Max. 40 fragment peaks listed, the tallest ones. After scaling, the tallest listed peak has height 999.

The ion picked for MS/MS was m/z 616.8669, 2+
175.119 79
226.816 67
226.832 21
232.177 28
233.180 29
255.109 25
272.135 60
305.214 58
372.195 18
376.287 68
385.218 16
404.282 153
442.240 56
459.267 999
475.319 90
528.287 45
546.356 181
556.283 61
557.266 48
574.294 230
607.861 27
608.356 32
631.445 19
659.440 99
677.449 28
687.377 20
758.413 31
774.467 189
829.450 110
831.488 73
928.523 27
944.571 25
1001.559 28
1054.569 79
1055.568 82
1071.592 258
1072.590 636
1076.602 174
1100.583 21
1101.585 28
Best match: (+304.21)-VAALN(+0.98)GLNR, probability 0.99
Error: -1.4 ppm
Explained intensity: 62%
Cleavages seen: 8 of 8
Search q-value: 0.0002
Observed mass: 1231.719 Da
Ion assignments:
y1: 175.119
y4: 459.267
y5: 574.294
y6: 687.377
y7: 758.413
y8: 829.450
b1: 404.282
b2: 475.319
b3: 546.356
b4: 659.440
b5: 774.467
b6: 831.488
b7: 944.571
y2-NH3: 272.135
y3-NH3: 385.218
y4-NH3: 442.240
y5-NH3: 557.266
a1: 376.287
a4: 631.445
precursor-H2O^2: 607.861
precursor-NH3^2: 608.356
intact tag: 305.214

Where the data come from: Proteins were subjected to digestion with trypsin. The mass spectrometer used for acquisition was Orbitrap Fusion Lumos.